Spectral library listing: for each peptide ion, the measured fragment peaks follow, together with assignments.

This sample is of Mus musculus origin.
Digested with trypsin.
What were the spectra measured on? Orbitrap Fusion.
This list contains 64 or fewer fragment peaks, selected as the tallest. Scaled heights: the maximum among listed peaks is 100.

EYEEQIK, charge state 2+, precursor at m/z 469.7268
101.071[5.6%] [immonium Q] | 102.055[22.7%] [a(1)] | 107.050[1.9%] | 115.087[1.5%] | 129.067[1.9%] | 129.103[12.3%] [y(1)-H2O] | 130.050[1.2%] | 130.087[14.8%] [y(1)-NH3] | 136.076[53.0%] [immonium Y] | 147.077[1.4%] |
147.113[28.8%] [y(1)] | 153.067[3.8%] | 173.093[2.0%] | 195.078[1.4%] | 196.145[1.6%] | 197.130[2.6%] | 202.087[8.1%] | 213.088[2.0%] | 214.156[2.6%] [internal QI-CO] | 219.114[1.1%] |
220.098[2.4%] | 224.140[2.1%] | 240.099[7.0%] [internal EQ-H2O] | 241.083[14.6%] [internal EE-H2O] | 242.151[1.5%] [internal QI] | 242.188[2.6%] [y(2)-H2O] | 244.167[3.8%] | 247.109[100.0%] | 249.161[5.1%] | 258.110[11.2%] [internal EQ] |
259.094[7.0%] [internal EE] | 260.198[20.0%] [y(2)] | 265.120[24.6%] [a(2)] | 275.104[13.4%] [b(2)-H2O] | 293.115[2.9%] [b(2)] | 325.189[1.1%] | 341.148[1.2%] | 351.132[5.0%] | 369.143[22.0%] [internal EEQ-H2O] | 370.247[10.1%] [y(3)-H2O] |
371.232[16.0%] [y(3)-NH3] | 376.153[1.6%] | 387.153[13.7%] [internal EEQ] | 388.258[8.8%] [y(3)] | 404.148[6.1%] [b(3)-H2O] | 405.211[1.2%] [y(6)^2] | 419.195[2.3%] | 437.207[2.1%] | 454.232[1.8%] | 482.262[3.5%] |
499.291[16.3%] [y(4)-H2O] | 517.301[25.1%] [y(4)] | 533.192[2.8%] [b(4)-H2O] | 550.217[1.2%] [internal YEEQ] | 593.300[1.4%] | 610.323[8.0%] | 611.316[4.6%] | 628.334[24.9%] [y(5)-H2O] | 646.344[39.2%] [y(5)] | 659.339[1.5%] |
660.342[4.0%] | 661.345[5.0%] | 774.432[1.3%] | 809.408[3.2%] [y(6)]
Posterior probability: 0.98

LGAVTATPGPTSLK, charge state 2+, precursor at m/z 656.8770
129.103[9.4%] [y(1)-H2O] | 143.119[8.1%] [a(2)] | 147.114[4.6%] [y(1)] | 155.082[2.7%] [internal PG] | 171.113[24.5%] [b(2)] | 175.120[5.4%] | 183.114[4.3%] [internal VT-H2O] | 197.130[8.4%] | 199.182[4.7%] | 201.125[5.9%] [internal VT] |
215.140[3.0%] | 228.136[6.7%] [internal GAV] | 242.151[51.7%] [b(3)] | 254.151[3.5%] [internal AVT-H2O] | 260.199[3.2%] [y(2)] | 272.165[2.8%] [internal AVT] | 283.142[3.2%] | 296.199[2.8%] | 311.176[3.7%] | 313.188[3.8%] |
313.226[27.0%] [a(4)] | 325.189[8.0%] | 329.187[2.9%] [internal GAVT] | 341.221[6.0%] [b(4)] | 343.199[5.9%] [internal AVTA] | 353.183[3.1%] [internal TPGP] | 354.182[5.1%] | 396.227[4.8%] | 400.226[2.9%] | 424.261[3.1%] [b(5)-H2O] |
442.268[3.6%] [b(5)] | 479.261[2.9%] | 495.298[5.8%] [b(6)-H2O] | 497.277[3.0%] | 500.324[6.4%] | 513.309[3.8%] [b(6)] | 527.310[2.6%] [y(11)-H2O^2] | 535.293[3.8%] | 543.290[3.4%] | 545.335[5.9%] [y(5)] |
553.300[3.5%] [internal PGPTSL] | 570.283[4.4%] | 571.305[5.3%] | 594.310[3.0%] | 596.348[3.3%] [b(7)-H2O] | 602.356[8.6%] [y(6)] | 603.312[14.2%] | 681.396[4.6%] [y(7)-H2O] | 699.409[100.0%] [y(7)] | 756.439[2.9%] |
782.449[4.7%] [y(8)-H2O] | 800.456[39.6%] [y(8)] | 824.429[9.4%] | 853.487[3.2%] [y(9)-H2O] | 871.493[41.6%] [y(9)] | 920.462[2.6%] | 954.532[9.5%] [y(10)-H2O] | 955.522[4.7%] [y(10)-NH3] | 972.542[86.4%] [y(10)] | 1053.597[2.7%] [y(11)-H2O] |
1071.607[10.8%] [y(11)] | 1142.643[2.8%] [y(12)] | 1199.662[3.4%] [y(13)] | 1200.661[3.5%] [y(13) 13C]
Posterior probability: 0.99

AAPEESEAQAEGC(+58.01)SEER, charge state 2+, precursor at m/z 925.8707
149.142[10.7%] | 149.150[11.1%] | 149.191[2.8%] | 175.120[7.4%] [y(1)] | 199.108[8.7%] | 227.104[30.4%] | 271.999[2.6%] | 276.396[2.7%] | 300.181[2.7%] | 304.164[6.7%] [y(2)] |
331.196[2.7%] | 334.981[2.7%] | 338.109[2.7%] | 356.147[34.4%] [internal PEE] | 419.124[3.1%] [internal AEGC(+58.01)] | 425.171[4.2%] | 427.185[4.7%] [internal APEE] | 433.213[2.8%] [y(3)] | 443.179[8.9%] [internal PEES] | 520.240[8.0%] [y(4)] |
554.210[8.3%] | 572.222[6.5%] [internal PEESE] | 598.237[3.3%] | 615.259[3.6%] | 643.261[8.4%] [internal PEESEA] | 681.254[5.3%] [y(5)] | 686.311[4.0%] | 714.303[5.0%] [b(7)] | 738.278[30.5%] [y(6)] | 771.319[9.6%] |
837.313[3.3%] | 843.358[5.0%] | 845.828[3.9%] [y(15)-H2O^2] | 846.335[21.7%] [y(15)-NH3^2] | 854.840[11.7%] [y(15)^2] | 855.340[100.0%] | 867.321[17.1%] [y(7)] | 913.396[5.5%] [b(9)] | 938.356[29.3%] [y(8)] | 939.360[32.3%] [y(8) 13C] |
972.395[7.2%] | 976.452[8.4%] | 1015.427[5.1%] | 1048.418[3.8%] [y(9)-H2O] | 1049.390[8.7%] [y(9)-NH3] | 1066.413[19.1%] [y(9)] | 1067.419[29.3%] | 1137.451[23.4%] [y(10)] | 1138.454[32.9%] [y(10) 13C] | 1266.506[7.1%] [y(11)] |
1267.507[15.7%] | 1353.535[12.9%] [y(12)] | 1354.536[27.7%] | 1482.560[6.5%] [y(13)] | 1483.573[17.1%] | 1612.616[5.6%] | 1709.665[4.5%]
Posterior probability: 0.99

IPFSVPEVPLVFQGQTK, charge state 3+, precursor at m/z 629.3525
158.074[5.0%] | 173.129[4.7%] | 183.150[49.4%] [a(2)] | 185.167[6.8%] | 201.124[10.5%] | 211.145[56.6%] [b(2)] | 220.418[5.4%] | 227.103[12.8%] [internal PE] | 258.143[5.5%] | 276.137[10.3%] [internal FQ] |
310.214[15.4%] [internal VPL] | 314.150[12.3%] [internal QGQ] | 326.175[20.7%] [internal VPE] | 332.163[8.0%] [internal PFS] | 375.210[6.3%] | 397.221[5.8%] | 413.222[22.6%] | 431.234[14.9%] [internal PFSV] | 433.243[28.1%] [y(4)] | 439.259[7.2%] [internal EVPL] |
463.184[5.9%] | 481.227[7.6%] | 493.305[11.2%] | 494.266[5.7%] | 495.281[7.7%] | 498.309[7.7%] | 509.296[38.8%] [y(9)^2] | 516.321[6.3%] [a(5)] | 526.306[33.9%] [b(5)-H2O] | 544.312[36.8%] [b(5)] |
561.305[21.2%] [y(5)] | 594.267[6.2%] | 675.384[8.6%] | 690.350[6.8%] | 708.374[100.0%] [y(6)] | 752.400[9.9%] [b(7)-H2O] | 756.398[8.4%] | 770.416[54.7%] [b(7)] | 807.443[97.1%] [y(7)] | 837.438[8.3%] |
851.467[14.0%] [b(8)-H2O] | 852.458[8.0%] | 869.484[48.2%] [b(8)] | 920.530[32.5%] [y(8)] | 985.600[7.9%] | 1017.581[46.9%] [y(9)] | 1079.621[11.1%] [b(10)] | 1080.626[11.3%] [b(10) 13C] | 1875.360[6.7%]
Posterior probability: 0.98

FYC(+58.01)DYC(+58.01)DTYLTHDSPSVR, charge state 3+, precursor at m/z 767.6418
175.120[13.1%] [y(1)] | 187.144[6.9%] [internal LT-CO] | 191.119[11.4%] | 215.140[8.6%] [internal LT] | 233.166[12.0%] | 252.136[6.9%] | 277.050[10.0%] [internal C(+58.01)D] | 283.146[100.0%] [a(2)] | 297.092[8.8%] | 311.141[18.2%] [b(2)] |
348.158[6.8%] | 370.201[12.3%] | 391.197[12.4%] | 399.205[30.0%] [y(7)^2] | 427.201[13.7%] | 440.117[16.6%] [internal YC(+58.01)D] | 458.275[10.2%] [y(4)] | 469.268[6.7%] | 520.237[13.7%] | 545.310[44.3%] [y(5)] |
556.239[7.6%] | 582.345[7.0%] | 587.799[6.9%] [y(10)^2] | 633.328[14.8%] | 638.325[12.8%] [y(11)^2] | 638.819[5.9%] | 660.333[21.6%] [y(6)] | 665.635[6.4%] | 671.274[14.4%] | 695.841[12.3%] [y(12)^2] |
703.844[11.1%] | 710.358[6.4%] | 734.374[49.7%] | 776.348[27.7%] [y(13)^2] | 797.398[34.4%] [y(7)] | 845.412[7.0%] | 847.460[25.1%] | 857.881[16.1%] [y(14)^2] | 867.388[6.5%] | 879.514[12.4%] |
880.513[14.5%] | 898.447[49.9%] [y(8)] | 900.439[7.1%] | 915.392[16.4%] [y(15)^2] | 962.261[7.8%] | 962.488[61.3%] | 970.512[8.5%] | 986.891[8.3%] [y(16)-H2O^2] | 995.903[40.3%] [y(16)^2] | 997.425[17.1%] |
997.944[9.2%] | 1011.530[29.2%] [y(9)] | 1064.563[7.0%] | 1065.587[16.2%] | 1073.518[8.1%] | 1077.433[12.7%] [y(17)^2] | 1091.528[53.5%] | 1164.657[6.8%] | 1174.598[20.6%] [y(10)] | 1175.581[10.2%] |
1238.598[19.1%] | 1275.651[11.9%] [y(11)] | 1309.635[13.8%] | 1551.678[6.8%] [y(13)]
Posterior probability: 0.99

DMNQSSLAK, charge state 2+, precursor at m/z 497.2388
101.071[15.5%] [immonium Q] | 102.056[22.7%] | 104.053[10.2%] [immonium M] | 110.072[36.5%] | 120.081[10.6%] | 127.088[14.6%] | 129.067[12.7%] | 129.103[90.5%] [y(1)-H2O] | 130.087[38.0%] [y(1)-NH3] | 131.082[14.7%] |
132.066[10.0%] | 136.076[34.5%] | 143.119[18.8%] | 147.113[46.3%] [y(1)] | 153.066[10.9%] | 155.120[9.1%] | 159.078[12.0%] | 159.093[9.7%] | 160.061[12.0%] | 171.077[100.0%] |
175.120[43.1%] | 195.114[9.8%] | 197.130[28.7%] | 201.126[14.1%] [y(2)-NH3] | 213.088[10.7%] | 218.151[28.1%] [y(2)] | 219.081[98.0%] [a(2)] | 229.067[11.0%] [b(2)-H2O] | 240.098[14.8%] | 242.151[10.8%] |
243.110[19.7%] | 247.076[20.6%] [b(2)] | 258.157[11.9%] | 310.179[15.0%] | 312.182[9.2%] | 315.203[13.7%] | 331.235[11.6%] [y(3)] | 339.170[10.8%] | 345.661[12.0%] | 354.168[20.7%] |
399.166[9.8%] | 418.268[11.8%] [y(4)] | 422.727[12.3%] | 460.643[26.2%] | 478.648[12.3%] | 481.023[12.0%] | 505.300[43.2%] [y(5)] | 514.677[13.3%] | 518.260[14.5%] | 522.261[20.1%] |
570.265[19.5%] | 616.337[12.6%] [y(6)-NH3] | 633.364[20.7%] [y(6)] | 659.332[9.5%] | 707.331[34.2%] | 708.318[10.1%] | 713.347[10.9%] | 730.379[29.1%] [y(7)-NH3] | 747.405[90.7%] [y(7)] | 750.372[9.1%] |
751.367[27.8%] | 773.373[20.8%] | 889.422[16.8%] | 959.504[9.7%]
Posterior probability: 0.99